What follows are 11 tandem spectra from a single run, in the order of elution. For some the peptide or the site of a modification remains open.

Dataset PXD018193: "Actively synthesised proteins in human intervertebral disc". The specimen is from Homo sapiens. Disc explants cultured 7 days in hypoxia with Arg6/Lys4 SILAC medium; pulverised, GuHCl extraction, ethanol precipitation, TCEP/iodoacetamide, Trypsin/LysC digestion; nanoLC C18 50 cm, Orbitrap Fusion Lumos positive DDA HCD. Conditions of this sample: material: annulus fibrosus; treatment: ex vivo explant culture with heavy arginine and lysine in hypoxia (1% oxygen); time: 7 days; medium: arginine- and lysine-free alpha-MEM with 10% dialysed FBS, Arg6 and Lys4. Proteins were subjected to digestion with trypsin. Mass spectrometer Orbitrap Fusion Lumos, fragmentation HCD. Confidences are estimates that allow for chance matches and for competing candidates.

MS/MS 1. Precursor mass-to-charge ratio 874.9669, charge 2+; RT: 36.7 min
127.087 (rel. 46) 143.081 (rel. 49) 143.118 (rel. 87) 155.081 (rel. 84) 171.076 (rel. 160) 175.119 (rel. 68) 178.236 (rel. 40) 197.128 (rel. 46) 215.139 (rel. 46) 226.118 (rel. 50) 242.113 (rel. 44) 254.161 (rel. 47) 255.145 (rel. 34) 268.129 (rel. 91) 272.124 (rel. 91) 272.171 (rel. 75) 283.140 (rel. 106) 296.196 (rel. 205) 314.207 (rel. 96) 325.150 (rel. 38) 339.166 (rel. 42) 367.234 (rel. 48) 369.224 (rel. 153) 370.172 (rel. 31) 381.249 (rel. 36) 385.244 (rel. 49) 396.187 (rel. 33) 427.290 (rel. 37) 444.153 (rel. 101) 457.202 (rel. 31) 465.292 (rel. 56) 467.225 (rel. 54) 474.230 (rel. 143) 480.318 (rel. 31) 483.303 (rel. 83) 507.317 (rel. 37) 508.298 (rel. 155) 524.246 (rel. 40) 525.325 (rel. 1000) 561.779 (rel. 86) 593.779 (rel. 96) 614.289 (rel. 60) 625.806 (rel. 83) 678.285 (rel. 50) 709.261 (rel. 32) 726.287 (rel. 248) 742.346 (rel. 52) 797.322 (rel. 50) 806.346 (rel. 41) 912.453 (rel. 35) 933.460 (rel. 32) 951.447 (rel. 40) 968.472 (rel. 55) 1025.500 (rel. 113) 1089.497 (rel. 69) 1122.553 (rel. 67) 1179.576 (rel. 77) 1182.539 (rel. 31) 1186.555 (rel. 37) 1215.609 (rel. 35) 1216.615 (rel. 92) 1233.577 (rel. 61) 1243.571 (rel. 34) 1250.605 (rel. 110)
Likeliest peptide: LTVLAPGQPAC(cam)DPRPR as its M+1 isotope, probability 99%
Elemental formula: C75H126N24O22S
Bonds covered: 8 of 15
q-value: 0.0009
From protein: Cartilage intermediate layer protein 2 (CILP2, Q8IUL8)
Protein's organism: Homo sapiens
Neutral mass: 1747.919 Da (M+1 peak)
Interpreted peaks: 127.087 (PG-CO internal), 155.081 (PG internal), 175.119 (y_1), 197.128 (b_2-H2O), 215.139 (b_2), 226.118 (QP internal), 254.161 (y_2-H2O), 255.145 (y_2-NH3), 272.171 (y_2), 283.140 (PGQ internal), 296.196 (b_3-H2O), 314.207 (b_3), 381.249 (VLAP internal), 385.244 (TVLA internal), 427.290 (b_4), 444.153 (PAC(cam)D internal), 480.318 (b_5-H2O), 507.317 (y_4-H2O), 508.298 (y_4-NH3), 525.325 (y_4), 625.806 (y_11²⁺), 951.447 (y_8-NH3), 968.472 (y_8), 1233.577 (y_11-NH3), 1250.605 (y_11)

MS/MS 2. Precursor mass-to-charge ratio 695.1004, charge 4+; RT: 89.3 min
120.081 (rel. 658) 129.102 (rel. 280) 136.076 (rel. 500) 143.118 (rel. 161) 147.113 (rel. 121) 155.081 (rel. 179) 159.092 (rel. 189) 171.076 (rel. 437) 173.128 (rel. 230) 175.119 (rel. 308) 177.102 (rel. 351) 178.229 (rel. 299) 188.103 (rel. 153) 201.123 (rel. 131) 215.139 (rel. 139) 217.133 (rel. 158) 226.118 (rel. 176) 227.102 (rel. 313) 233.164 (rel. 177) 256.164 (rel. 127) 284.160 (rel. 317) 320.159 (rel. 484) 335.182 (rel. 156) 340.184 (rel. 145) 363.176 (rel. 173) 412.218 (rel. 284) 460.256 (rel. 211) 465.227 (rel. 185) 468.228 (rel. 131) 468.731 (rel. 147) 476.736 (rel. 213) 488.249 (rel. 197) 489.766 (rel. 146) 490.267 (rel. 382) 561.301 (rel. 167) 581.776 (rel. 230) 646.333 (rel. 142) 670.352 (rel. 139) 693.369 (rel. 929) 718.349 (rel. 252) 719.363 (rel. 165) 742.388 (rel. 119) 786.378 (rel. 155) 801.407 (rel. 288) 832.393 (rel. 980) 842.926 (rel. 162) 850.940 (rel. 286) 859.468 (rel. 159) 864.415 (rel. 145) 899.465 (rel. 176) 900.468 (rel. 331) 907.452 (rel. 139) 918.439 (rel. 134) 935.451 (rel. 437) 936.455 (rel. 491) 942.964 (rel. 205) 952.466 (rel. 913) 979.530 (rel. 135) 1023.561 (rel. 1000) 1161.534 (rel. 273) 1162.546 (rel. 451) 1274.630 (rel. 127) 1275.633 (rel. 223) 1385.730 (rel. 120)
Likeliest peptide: YRVPSDNPFVSEPGAHPAIYAYGIR as its M+1 isotope, probability 90%
Elemental formula: C128H186N34O36
Bonds covered: 9 of 24
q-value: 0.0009
From protein: HHIP-like protein 2 (HHIPL2, Q6UWX4)
Protein's organism: Homo sapiens
Neutral mass: 2776.372 Da (M+1 peak)
Interpreted peaks: 120.081 (F immonium), 136.076 (Y immonium), 175.119 (y_1), 226.118 (PGA internal), 284.160 (VPS internal), 363.176 (PGAH internal), 465.227 (b_8²⁺), 693.369 (y_13²⁺), 718.349 (b_6), 742.388 (y_6), 801.407 (y_15²⁺), 832.393 (b_7), 850.940 (y_16²⁺), 1023.561 (y_9), 1385.730 (y_13)

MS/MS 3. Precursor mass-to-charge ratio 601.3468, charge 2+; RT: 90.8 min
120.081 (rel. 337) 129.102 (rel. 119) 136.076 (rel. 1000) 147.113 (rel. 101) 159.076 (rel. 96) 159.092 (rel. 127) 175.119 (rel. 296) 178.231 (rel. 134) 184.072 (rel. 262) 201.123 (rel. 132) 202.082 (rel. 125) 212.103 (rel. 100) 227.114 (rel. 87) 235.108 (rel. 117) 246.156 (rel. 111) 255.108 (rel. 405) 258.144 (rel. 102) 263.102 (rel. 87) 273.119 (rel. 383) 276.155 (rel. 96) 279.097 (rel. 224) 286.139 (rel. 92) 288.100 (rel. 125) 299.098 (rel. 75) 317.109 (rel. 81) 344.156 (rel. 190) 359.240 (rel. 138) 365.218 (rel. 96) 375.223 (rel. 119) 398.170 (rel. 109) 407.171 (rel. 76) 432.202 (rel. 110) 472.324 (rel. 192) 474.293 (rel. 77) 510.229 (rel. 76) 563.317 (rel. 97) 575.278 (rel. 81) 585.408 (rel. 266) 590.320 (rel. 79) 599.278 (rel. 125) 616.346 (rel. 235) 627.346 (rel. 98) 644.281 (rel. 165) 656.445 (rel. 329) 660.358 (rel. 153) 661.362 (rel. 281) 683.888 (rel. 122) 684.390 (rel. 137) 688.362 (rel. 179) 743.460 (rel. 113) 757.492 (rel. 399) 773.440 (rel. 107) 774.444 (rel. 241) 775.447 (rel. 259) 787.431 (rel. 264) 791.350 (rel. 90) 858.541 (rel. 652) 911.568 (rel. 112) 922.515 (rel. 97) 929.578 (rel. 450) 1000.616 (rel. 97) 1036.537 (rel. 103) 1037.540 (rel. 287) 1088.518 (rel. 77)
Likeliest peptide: (carb)-ASAATTAILIAR, probability 85%
Elemental formula: C51H92N16O17
Mass error: -3.0 ppm
Bonds covered: 10 of 11
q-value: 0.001
From protein: Glia-derived nexin (SERPINE2, P07093)
Protein's organism: Homo sapiens
Neutral mass: 1200.679 Da
Interpreted peaks: 175.119 (y_1), 184.072 (b_2-H2O), 202.082 (b_2), 246.156 (y_2), 255.108 (b_3-H2O), 273.119 (b_3), 344.156 (b_4), 359.240 (y_3), 472.324 (y_4), 585.408 (y_5), 599.278 (b_7-H2O), 656.445 (y_6), 757.492 (y_7), 858.541 (y_8), 911.568 (y_9-H2O), 929.578 (y_9), 1000.616 (y_10)

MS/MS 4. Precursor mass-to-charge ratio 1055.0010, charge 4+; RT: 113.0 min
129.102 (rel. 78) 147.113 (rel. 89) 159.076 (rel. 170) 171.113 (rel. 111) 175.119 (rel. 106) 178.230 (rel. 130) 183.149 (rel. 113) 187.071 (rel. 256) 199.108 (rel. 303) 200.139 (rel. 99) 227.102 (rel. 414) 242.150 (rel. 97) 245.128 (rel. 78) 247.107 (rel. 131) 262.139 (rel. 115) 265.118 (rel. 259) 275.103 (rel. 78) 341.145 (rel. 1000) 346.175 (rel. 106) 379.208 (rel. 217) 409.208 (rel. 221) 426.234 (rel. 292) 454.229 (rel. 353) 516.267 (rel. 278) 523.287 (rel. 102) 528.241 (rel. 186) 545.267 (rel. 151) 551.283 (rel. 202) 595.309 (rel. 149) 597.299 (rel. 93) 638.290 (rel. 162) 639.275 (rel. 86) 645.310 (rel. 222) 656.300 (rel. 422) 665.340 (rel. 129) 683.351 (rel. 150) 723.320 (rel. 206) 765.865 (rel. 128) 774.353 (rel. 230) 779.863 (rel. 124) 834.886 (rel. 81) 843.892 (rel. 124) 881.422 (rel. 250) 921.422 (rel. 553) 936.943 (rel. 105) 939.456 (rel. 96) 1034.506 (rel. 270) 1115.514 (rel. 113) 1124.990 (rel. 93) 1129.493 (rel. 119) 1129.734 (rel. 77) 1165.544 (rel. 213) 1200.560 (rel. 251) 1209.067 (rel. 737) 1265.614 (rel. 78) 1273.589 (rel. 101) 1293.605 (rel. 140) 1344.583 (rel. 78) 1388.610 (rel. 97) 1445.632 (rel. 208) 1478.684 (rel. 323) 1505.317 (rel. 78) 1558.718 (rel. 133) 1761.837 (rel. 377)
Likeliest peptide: TPFVTHPGYDTGN(deam)GIQLPGTSGQQPSVGQQMIFEEHGFR as its M+1 isotope, probability 90%
Elemental formula: C186H275N51O60S
Bonds covered: 21 of 38
From protein: Fibronectin (FN1, P02751)
Protein's organism: Homo sapiens
Neutral mass: 4215.975 Da (M+1 peak)
Interpreted peaks: 159.076 (TG internal), 171.113 (a_2), 175.119 (y_1), 199.108 (b_2), 242.150 (IQ internal), 245.128 (PF internal), 346.175 (b_3), 379.208 (y_3), 516.267 (y_4), 528.241 (PGTSGQ internal), 597.299 (PSVGQQ internal), 645.310 (y_5), 665.340 (b_6-H2O), 683.351 (b_6), 723.320 (b_14²⁺), 774.353 (y_6), 779.863 (b_15²⁺), 834.886 (b_16-H2O²⁺), 843.892 (b_16²⁺), 881.422 (y_15²⁺), 921.422 (y_7), 936.943 (y_16-NH3²⁺), 1034.506 (y_8), 1115.514 (b_10), 1165.544 (y_9), 1200.560 (y_22-NH3²⁺), 1209.067 (y_22²⁺), 1265.614 (y_23²⁺), 1273.589 (b_12), 1293.605 (y_10), 1388.610 (b_13), 1445.632 (b_14), 1478.684 (y_12), 1558.718 (b_15), 1761.837 (y_15)

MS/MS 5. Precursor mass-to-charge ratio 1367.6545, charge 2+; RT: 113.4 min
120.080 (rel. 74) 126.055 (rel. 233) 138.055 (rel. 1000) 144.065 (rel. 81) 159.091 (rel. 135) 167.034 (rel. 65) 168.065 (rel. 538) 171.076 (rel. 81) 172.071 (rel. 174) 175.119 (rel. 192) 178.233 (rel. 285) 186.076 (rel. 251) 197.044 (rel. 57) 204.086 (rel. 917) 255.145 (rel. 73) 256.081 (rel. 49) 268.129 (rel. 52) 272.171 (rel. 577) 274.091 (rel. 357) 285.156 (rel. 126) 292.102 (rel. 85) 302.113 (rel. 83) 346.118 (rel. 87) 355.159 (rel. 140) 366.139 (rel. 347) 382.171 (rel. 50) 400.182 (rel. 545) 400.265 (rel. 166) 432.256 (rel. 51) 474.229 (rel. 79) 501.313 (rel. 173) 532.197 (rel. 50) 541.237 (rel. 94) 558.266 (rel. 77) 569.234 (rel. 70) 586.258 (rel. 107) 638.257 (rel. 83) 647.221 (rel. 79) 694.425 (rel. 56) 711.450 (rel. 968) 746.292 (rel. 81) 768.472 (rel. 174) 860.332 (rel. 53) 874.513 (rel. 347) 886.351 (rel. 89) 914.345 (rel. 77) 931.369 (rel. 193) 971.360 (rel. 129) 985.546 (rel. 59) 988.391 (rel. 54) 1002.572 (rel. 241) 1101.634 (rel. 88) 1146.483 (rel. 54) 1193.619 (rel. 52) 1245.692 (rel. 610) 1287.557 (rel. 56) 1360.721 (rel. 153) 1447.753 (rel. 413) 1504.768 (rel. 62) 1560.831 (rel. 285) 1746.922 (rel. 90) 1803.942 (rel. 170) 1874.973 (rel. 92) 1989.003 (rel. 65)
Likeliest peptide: (cam)-GGLDWC(cam)NAGWLSDGSVQYPITKPR, probability 65%
Neutral mass: 2733.294 Da
Interpreted peaks: 159.091 (W immonium), 172.071 (b_2), 175.119 (y_1), 255.145 (y_2-NH3), 272.171 (y_2), 285.156 (b_3), 302.113 (DW internal), 346.118 (C(cam)NA internal), 382.171 (b_4-H2O), 400.182 (b_4), 400.265 (y_3), 501.313 (y_4), 532.197 (WC(cam)NA internal), 558.266 (a_5), 586.258 (b_5), 694.425 (y_6-NH3), 711.450 (y_6), 746.292 (b_6), 860.332 (b_7), 874.513 (y_7), 914.345 (b_8-NH3), 931.369 (b_8), 971.360 (b_9-NH3), 985.546 (y_8-NH3), 988.391 (b_9), 1002.572 (y_8), 1101.634 (y_9), 1245.692 (y_11), 1287.557 (b_11), 1360.721 (y_12), 1447.753 (y_13), 1560.831 (y_14), 1746.922 (y_15), 1803.942 (y_16), 1874.973 (y_17), 1989.003 (y_18)

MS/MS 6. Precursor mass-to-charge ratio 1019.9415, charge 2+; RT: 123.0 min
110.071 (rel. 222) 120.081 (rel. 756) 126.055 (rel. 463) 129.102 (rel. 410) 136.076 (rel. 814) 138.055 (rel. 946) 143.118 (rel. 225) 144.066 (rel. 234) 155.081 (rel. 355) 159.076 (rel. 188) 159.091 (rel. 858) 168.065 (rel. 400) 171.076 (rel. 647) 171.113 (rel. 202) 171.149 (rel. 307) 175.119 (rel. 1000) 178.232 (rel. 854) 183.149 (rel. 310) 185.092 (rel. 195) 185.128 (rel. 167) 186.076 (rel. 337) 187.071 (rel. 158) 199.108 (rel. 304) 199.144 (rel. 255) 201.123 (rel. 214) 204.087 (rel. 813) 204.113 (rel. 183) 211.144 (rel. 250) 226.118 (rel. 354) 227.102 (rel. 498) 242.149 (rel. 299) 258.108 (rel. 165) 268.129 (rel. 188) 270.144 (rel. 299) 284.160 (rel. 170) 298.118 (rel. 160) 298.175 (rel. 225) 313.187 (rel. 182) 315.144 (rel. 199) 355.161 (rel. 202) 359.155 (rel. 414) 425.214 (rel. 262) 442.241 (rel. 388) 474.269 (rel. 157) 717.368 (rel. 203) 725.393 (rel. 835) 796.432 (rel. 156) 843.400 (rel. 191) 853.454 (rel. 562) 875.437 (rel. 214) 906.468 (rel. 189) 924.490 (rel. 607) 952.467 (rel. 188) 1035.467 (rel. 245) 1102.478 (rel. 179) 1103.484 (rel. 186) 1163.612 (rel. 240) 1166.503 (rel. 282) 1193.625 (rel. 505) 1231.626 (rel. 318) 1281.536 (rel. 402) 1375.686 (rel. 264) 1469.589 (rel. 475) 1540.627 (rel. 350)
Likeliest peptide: LAWQAGMDMC(cam)SAGWLADR, probability 90%
Elemental formula: C87H131N25O26S3
Mass error: -8.6 ppm
Bonds covered: 10 of 17
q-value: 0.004
From protein: Aggrecan core protein (ACAN, P16112)
Protein's organism: Homo sapiens
Neutral mass: 2037.868 Da
Interpreted peaks: 159.091 (W immonium), 175.119 (y_1), 185.128 (b_2), 474.269 (y_4), 717.368 (y_6), 875.437 (y_8), 1035.467 (y_9), 1166.503 (y_10), 1281.536 (y_11), 1469.589 (y_13), 1540.627 (y_14)

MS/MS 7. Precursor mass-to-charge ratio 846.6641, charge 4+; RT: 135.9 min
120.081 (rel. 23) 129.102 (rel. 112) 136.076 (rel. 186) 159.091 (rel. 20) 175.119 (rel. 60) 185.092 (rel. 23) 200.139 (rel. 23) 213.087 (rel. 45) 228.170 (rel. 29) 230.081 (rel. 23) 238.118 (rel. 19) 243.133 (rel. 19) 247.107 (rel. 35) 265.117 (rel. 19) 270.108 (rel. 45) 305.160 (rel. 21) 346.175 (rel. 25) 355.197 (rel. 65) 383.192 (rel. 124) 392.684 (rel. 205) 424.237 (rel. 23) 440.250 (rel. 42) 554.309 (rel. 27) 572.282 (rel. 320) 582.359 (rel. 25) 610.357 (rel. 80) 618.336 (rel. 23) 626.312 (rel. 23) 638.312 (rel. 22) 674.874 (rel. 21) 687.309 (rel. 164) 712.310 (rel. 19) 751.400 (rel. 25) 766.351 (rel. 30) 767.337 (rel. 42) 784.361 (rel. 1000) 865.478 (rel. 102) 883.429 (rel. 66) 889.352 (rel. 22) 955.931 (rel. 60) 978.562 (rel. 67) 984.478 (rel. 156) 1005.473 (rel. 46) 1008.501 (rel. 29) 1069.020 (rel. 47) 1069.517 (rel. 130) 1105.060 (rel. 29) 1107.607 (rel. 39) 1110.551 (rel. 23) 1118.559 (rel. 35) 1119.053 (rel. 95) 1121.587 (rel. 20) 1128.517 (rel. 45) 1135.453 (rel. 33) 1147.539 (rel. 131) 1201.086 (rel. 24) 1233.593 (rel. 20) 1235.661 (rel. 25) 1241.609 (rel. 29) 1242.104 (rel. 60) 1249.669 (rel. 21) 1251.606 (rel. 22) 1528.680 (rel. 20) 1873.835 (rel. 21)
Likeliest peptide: KVPDGLPSALEQLYMEHNNVYTVPDSYFR as its M+1 isotope, probability 85%
Elemental formula: C153H228N38O47S
Bonds covered: 16 of 28
From protein: Fibromodulin (FMOD, Q06828)
Protein's organism: Homo sapiens
Neutral mass: 3382.627 Da (M+1 peak)
Interpreted peaks: 120.081 (F immonium), 136.076 (Y immonium), 175.119 (y_1), 185.092 (PS internal), 213.087 (PD internal), 228.170 (b_2), 243.133 (LE internal), 247.107 (YT-H2O internal), 265.117 (YT internal), 270.108 (PDG internal), 305.160 (y_2-NH3), 355.197 (GLPS internal), 383.192 (PDGL internal), 392.684 (y_6²⁺), 424.237 (b_9-H2O²⁺), 440.250 (b_4), 554.309 (b_11²⁺), 572.282 (y_4), 582.359 (a_6), 610.357 (b_6), 618.336 (b_12²⁺), 626.312 (PSALEQ internal), 674.874 (b_13²⁺), 687.309 (y_5), 766.351 (y_6-H2O), 767.337 (y_6-NH3), 784.361 (y_6), 865.478 (b_9), 883.429 (y_7), 978.562 (b_10), 984.478 (y_8), 1069.020 (b_19²⁺), 1069.517 (b_19²⁺ 13C), 1107.607 (b_11), 1118.559 (b_20²⁺), 1119.053 (b_20²⁺ 13C), 1147.539 (y_9), 1235.661 (b_12), 1241.609 (b_22-H2O²⁺), 1242.104 (b_22-NH3²⁺)

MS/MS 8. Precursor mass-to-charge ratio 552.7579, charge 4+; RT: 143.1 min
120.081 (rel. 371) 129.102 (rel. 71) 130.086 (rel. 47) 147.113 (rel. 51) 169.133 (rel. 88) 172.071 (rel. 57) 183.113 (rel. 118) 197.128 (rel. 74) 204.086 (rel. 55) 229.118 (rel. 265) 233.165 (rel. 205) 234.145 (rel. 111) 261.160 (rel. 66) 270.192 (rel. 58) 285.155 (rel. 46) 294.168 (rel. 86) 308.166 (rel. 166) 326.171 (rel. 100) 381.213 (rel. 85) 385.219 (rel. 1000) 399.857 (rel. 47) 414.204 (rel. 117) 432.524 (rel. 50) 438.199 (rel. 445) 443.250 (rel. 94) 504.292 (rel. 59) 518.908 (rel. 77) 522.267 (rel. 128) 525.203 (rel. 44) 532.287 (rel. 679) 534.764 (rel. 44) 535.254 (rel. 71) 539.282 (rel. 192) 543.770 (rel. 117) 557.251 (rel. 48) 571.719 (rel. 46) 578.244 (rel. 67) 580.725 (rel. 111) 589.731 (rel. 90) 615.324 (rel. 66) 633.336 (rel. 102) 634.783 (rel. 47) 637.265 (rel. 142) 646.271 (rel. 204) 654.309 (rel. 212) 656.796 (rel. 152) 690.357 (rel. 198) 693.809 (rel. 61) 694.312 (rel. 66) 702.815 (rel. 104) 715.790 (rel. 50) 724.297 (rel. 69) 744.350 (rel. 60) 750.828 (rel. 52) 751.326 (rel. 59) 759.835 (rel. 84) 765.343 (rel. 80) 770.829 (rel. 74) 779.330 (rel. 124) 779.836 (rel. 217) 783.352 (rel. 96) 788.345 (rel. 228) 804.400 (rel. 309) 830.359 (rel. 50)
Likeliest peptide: RLDFTGNLIEDIEDGTFSK + a calcium ion in place of two protons (+37.947 Da) (site open), probability 90%
From protein: Mimecan (OGN, P20774)
Protein's organism: Homo sapiens
Neutral mass: 2207.002 Da
Interpreted peaks: 120.081 (F immonium), 129.102 (y_1-H2O), 130.086 (y_1-NH3), 147.113 (y_1), 172.071 (GN internal), 229.118 (LD internal), 234.145 (y_2), 270.192 (b_2), 285.155 (GNL internal), 308.166 (b_5-H2O²⁺), 381.213 (y_3), 385.219 (b_3), 504.292 (a_4), 525.203 (y_9²⁺), 532.287 (b_4), 539.282 (y_5), 580.725 (y_10-H2O²⁺), 589.731 (y_10²⁺), 615.324 (b_5-H2O), 633.336 (b_5), 637.265 (y_11-H2O²⁺), 646.271 (y_11²⁺), 654.309 (y_6), 656.796 (b_11²⁺), 690.357 (b_6), 693.809 (y_12-H2O²⁺), 694.312 (y_12-H2O²⁺ 13C), 702.815 (y_12²⁺), 750.828 (y_13-H2O²⁺), 751.326 (y_13-NH3²⁺), 759.835 (y_13²⁺), 765.343 (y_7-H2O), 779.836 (y_14-NH3²⁺), 783.352 (y_7), 788.345 (y_14²⁺), 804.400 (b_7), 830.359 (y_15-NH3²⁺)

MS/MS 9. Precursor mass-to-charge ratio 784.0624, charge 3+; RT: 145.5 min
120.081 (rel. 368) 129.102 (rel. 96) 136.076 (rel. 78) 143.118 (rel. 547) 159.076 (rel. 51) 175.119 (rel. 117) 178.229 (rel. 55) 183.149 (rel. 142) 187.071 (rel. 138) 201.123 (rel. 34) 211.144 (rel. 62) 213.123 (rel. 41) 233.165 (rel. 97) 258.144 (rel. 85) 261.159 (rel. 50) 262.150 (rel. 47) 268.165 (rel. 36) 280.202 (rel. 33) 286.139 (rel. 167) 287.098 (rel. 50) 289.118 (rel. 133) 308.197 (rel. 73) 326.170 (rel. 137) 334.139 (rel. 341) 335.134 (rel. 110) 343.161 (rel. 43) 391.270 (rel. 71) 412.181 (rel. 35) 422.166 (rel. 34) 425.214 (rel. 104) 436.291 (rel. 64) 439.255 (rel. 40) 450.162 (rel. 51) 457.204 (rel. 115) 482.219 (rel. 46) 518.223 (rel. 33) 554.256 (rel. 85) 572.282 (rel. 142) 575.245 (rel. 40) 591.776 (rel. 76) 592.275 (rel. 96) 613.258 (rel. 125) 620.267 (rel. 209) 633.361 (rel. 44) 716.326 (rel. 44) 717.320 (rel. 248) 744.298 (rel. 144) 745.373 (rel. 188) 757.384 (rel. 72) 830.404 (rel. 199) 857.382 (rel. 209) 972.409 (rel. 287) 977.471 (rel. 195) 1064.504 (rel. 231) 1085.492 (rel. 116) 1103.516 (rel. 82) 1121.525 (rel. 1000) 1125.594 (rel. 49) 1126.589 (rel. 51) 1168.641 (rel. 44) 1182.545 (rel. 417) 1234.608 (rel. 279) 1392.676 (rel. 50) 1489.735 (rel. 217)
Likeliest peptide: (cam)-LDGNYLKPPIPLDLMMC(cam)FR, probability 70%
Neutral mass: 2349.165 Da
Interpreted peaks: 120.081 (F immonium), 136.076 (Y immonium), 143.118 (a_1), 175.119 (y_1), 183.149 (PI-CO internal), 211.144 (PI internal), 258.144 (a_2), 286.139 (b_2), 287.098 (DGN internal), 308.197 (PPI internal), 326.170 (PLD internal), 335.134 (GNY internal), 343.161 (b_3), 436.291 (LKPP internal), 439.255 (IPLD internal), 450.162 (DGNY internal), 457.204 (b_4), 482.219 (y_3), 591.776 (y_9²⁺), 592.275 (a_5), 613.258 (y_4), 620.267 (b_5), 633.361 (PPIPLD internal), 716.326 (b_6-NH3), 744.298 (y_5), 745.373 (y_12²⁺), 857.382 (y_6), 972.409 (y_7), 1085.492 (y_8), 1168.641 (b_10), 1182.545 (y_9), 1392.676 (y_11), 1489.735 (y_12)

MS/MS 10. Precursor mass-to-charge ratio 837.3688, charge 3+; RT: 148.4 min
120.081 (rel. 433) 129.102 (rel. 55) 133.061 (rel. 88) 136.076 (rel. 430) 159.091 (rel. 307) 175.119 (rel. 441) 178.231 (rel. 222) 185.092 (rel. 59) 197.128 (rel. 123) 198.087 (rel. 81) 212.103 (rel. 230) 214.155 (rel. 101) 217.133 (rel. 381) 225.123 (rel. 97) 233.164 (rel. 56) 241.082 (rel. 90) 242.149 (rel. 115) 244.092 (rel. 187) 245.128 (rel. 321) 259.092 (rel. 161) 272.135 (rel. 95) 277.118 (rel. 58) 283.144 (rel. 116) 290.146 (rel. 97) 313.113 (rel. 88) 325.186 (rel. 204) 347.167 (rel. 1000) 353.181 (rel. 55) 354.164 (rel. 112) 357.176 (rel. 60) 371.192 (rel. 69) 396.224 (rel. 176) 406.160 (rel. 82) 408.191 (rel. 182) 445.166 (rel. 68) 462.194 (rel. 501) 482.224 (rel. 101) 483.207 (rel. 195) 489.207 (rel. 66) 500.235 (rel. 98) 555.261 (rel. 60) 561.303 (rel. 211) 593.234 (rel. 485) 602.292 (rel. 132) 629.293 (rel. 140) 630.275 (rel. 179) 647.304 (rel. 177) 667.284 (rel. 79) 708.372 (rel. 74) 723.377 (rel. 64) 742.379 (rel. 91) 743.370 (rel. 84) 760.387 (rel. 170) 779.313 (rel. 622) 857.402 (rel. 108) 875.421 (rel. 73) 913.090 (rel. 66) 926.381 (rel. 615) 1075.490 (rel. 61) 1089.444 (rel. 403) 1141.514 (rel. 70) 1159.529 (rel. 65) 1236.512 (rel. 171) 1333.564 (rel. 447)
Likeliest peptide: QLEEFLN(deam)QSSPFYFWMN(deam)GDR, probability 85% or QLEEFLNQ(deam)SSPFYFWMN(deam)GDR, probability 10%
The fragments leave the site open.
Elemental formula: C115H156N26O36S
Mass error: -2.0 ppm
Bonds covered: 16 of 19
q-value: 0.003
From protein: Clusterin (CLU, P10909)
Protein's organism: Homo sapiens
Neutral mass: 2509.085 Da
Interpreted peaks (first sequence): 120.081 (F immonium), 136.076 (Y immonium), 159.091 (W immonium), 175.119 (y_1), 185.092 (SP internal), 214.155 (a_2), 217.133 (PF-CO internal), 225.123 (b_2-NH3), 241.082 (EE-H2O internal), 242.149 (b_2), 244.092 (N(deam)Q internal), 245.128 (PF internal), 259.092 (EE internal), 272.135 (y_2-H2O), 277.118 (EF internal), 290.146 (y_2), 347.167 (y_3), 353.181 (b_3-H2O), 354.164 (b_3-NH3), 357.176 (LN(deam)Q internal), 371.192 (b_3), 406.160 (EEF internal), 408.191 (PFY internal), 445.166 (y_4-NH3), 462.194 (y_4), 482.224 (b_4-H2O), 483.207 (b_4-NH3), 500.235 (b_4), 555.261 (PFYF internal), 593.234 (y_5), 629.293 (b_5-H2O), 630.275 (b_5-NH3), 647.304 (b_5), 667.284 (y_10²⁺), 742.379 (b_6-H2O), 760.387 (b_6), 779.313 (y_6), 857.402 (b_7-H2O), 875.421 (b_7), 926.381 (y_7), 1089.444 (y_8), 1159.529 (b_10-H2O), 1236.512 (y_9), 1333.564 (y_10)

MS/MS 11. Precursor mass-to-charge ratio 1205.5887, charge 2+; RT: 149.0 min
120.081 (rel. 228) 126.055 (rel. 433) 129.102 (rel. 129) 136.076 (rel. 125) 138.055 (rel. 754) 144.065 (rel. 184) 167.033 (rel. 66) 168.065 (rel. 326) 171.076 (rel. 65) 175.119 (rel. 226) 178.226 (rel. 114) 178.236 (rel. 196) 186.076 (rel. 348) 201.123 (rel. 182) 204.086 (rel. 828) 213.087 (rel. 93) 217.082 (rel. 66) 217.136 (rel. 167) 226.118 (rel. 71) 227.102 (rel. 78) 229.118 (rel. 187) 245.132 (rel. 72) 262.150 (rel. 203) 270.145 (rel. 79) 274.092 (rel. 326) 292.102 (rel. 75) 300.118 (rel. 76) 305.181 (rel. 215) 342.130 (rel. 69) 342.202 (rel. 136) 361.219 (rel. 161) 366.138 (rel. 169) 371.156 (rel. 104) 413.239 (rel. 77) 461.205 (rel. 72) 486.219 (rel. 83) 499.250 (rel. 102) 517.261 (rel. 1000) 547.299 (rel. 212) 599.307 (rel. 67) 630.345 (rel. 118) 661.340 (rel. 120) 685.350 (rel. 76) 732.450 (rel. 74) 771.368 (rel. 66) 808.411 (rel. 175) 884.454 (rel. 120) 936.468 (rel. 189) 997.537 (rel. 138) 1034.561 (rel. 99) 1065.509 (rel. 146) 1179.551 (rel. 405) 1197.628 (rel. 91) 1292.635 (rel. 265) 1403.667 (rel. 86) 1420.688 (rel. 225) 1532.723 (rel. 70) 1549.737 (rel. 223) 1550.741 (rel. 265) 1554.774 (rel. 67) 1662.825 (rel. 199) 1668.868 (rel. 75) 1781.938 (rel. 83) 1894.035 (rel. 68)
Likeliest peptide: MLN(deam)TSSLLEQLNEQFNWVSR, probability 98%
Elemental formula: C105H164N28O35S
Mass error: -0.3 ppm
Bonds covered: 15 of 19
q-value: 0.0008
From protein: Clusterin (CLU, P10909)
Protein's organism: Homo sapiens
Neutral mass: 2409.163 Da
Interpreted peaks: 120.081 (F immonium), 175.119 (y_1), 217.136 (a_2), 245.132 (b_2), 262.150 (y_2), 361.219 (y_3), 461.205 (b_4), 547.299 (y_4), 661.340 (y_5), 808.411 (y_6), 936.468 (y_7), 1065.509 (y_8), 1179.551 (y_9), 1292.635 (y_10), 1403.667 (y_11-NH3), 1420.688 (y_11), 1532.723 (y_12-NH3), 1549.737 (y_12), 1550.741 (y_12 13C), 1662.825 (y_13)